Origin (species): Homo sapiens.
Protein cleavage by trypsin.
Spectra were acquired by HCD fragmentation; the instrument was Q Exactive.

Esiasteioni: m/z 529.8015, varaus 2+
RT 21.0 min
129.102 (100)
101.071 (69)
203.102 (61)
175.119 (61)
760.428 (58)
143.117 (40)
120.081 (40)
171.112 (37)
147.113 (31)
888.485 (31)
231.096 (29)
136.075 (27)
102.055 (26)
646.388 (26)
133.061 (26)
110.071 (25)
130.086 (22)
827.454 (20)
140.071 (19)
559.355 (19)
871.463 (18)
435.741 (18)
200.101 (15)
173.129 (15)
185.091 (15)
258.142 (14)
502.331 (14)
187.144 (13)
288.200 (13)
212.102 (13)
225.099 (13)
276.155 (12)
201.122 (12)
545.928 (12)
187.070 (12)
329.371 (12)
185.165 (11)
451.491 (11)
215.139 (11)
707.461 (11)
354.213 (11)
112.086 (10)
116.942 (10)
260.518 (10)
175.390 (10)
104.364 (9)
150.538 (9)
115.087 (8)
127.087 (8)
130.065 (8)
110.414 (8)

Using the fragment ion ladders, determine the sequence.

Neutral mass 1057.588 Da (precursor m/z 529.8015, 2+).

Take water plus a proton (19.018) as the start and read the y series from the C-terminus:
y1 175.119: +156.101 = R
y2 288.200: +113.081 = L/I
y4 502.331: +214.131 = a gap that may be L/I + T (this step gives no order)
y5 559.355: +57.024 = G
y6 646.388: +87.033 = S
y7 760.428: +114.040 = N
y8 888.485: +128.057 = Q
Mass difference, last y ion to MH+: 170.11 = a gap that may be A + V, or G + L/I (this step gives no order)

So far the sequence reads <170.11>QNSG<214.131>LR, with masses in place of the unread parts. Read L as L or I.

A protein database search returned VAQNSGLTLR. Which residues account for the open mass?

VA weighs 170.106, for the gap of 170.11.
LT weighs 214.132, for the gap of 214.131.
Peptide mass: 1057.588 Da (calculated).

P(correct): 0.99
Fragment annotation:
- y1, 175.119
- y2, 288.200
- y4, 502.331
- y5, 559.355
- y6, 646.388
- y7, 760.428
- y8, 888.485
- b2, 171.112
- y8-NH3, 871.463
- y8-H2O 2+, 435.741
- a2, 143.117
- internal SGL, 258.142
- immonium Q, 101.071
- immonium R-NH3, 112.086